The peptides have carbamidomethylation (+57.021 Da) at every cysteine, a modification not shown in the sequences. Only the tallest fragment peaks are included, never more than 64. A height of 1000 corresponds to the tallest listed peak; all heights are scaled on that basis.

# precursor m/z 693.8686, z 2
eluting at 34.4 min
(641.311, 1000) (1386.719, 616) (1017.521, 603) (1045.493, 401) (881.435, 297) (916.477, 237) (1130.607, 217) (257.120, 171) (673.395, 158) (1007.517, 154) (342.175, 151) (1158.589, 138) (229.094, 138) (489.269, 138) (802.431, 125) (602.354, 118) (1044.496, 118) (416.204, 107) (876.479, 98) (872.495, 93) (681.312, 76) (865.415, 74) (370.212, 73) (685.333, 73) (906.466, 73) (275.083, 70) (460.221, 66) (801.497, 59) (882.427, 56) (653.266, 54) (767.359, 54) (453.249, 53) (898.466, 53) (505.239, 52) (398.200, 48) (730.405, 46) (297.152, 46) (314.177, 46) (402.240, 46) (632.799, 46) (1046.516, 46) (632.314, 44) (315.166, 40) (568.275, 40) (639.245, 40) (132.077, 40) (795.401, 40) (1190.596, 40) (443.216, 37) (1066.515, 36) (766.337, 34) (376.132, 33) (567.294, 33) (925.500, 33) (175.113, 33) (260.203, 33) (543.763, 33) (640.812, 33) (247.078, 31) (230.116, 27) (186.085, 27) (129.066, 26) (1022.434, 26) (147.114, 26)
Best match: AGQITNEALSNIR
Probability correct: 99%
PTMs: none
Chemical formula: C57H99N19O21
Precursor mass error: -2.6 ppm
Intensity explained: 44%
Order not fixed by the main ion series: A1-G2, N11-R13
Labelled peaks: [(1386.719, "precursor"), (1017.521, "y9"), (881.435, "b9-NH3"), (916.477, "y8"), (1130.607, "y10"), (257.120, "b3"), (673.395, "y6"), (489.269, "y4"), (802.431, "y7"), (602.354, "y5"), (370.212, "b4"), (767.359, "b8-H2O"), (453.249, "b5-H2O"), (898.466, "b9"), (297.152, "internal LSN-H2O"), (402.240, "y3"), (315.166, "internal LSN"), (568.275, "b6-NH3"), (567.294, "b6-H2O"), (129.066, "b2")]

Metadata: Digestion enzyme: trypsin.